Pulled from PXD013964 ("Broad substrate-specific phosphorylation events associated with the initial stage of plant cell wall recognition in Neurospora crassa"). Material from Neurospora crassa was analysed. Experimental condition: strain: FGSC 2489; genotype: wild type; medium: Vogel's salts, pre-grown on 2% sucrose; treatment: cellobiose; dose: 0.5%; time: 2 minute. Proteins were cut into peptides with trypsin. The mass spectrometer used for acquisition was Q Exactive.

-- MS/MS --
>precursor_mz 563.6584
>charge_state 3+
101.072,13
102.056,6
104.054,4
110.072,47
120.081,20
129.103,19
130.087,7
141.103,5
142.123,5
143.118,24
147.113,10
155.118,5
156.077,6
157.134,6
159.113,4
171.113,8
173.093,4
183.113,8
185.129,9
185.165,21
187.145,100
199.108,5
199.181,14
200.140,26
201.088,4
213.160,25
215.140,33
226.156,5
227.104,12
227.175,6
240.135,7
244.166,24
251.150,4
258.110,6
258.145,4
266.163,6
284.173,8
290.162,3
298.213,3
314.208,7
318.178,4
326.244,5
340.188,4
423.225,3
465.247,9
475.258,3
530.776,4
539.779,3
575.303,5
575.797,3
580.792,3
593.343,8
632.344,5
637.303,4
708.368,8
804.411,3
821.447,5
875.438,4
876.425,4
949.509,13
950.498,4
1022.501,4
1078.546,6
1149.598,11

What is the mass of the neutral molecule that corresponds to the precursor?
1687.953 Da, calculated as (m/z − 1.00728) × 3.

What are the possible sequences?
TIVLIAEGALDKFGNK (99%)

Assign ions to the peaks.
147.113 -> y1; 318.178 -> y3; 465.247 -> y4; 593.343 -> y5; 708.368 -> y6; 821.447 -> y7; 949.509 -> y9; 475.258 -> y9^2; 1078.546 -> y10; 539.779 -> y10^2; 1149.598 -> y11; 575.303 -> y11^2; 215.140 -> b2; 314.208 -> b3; 129.103 -> y1-H2O; 130.087 -> y1-NH3; 804.411 -> y7-NH3; 530.776 -> y10-H2O^2; 187.145 -> a2; 258.110 -> internal-AEG; 298.213 -> internal-LIA; 326.244 -> internal-IVL; 102.056 -> imm. E; 120.081 -> imm. F

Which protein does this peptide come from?
ATP-dependent 6-phosphofructokinase (emp-3, Q7SI23), residues 306 to 321.

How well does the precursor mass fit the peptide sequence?
The error is +1.5 ppm, given a calculated m/z of 563.6576.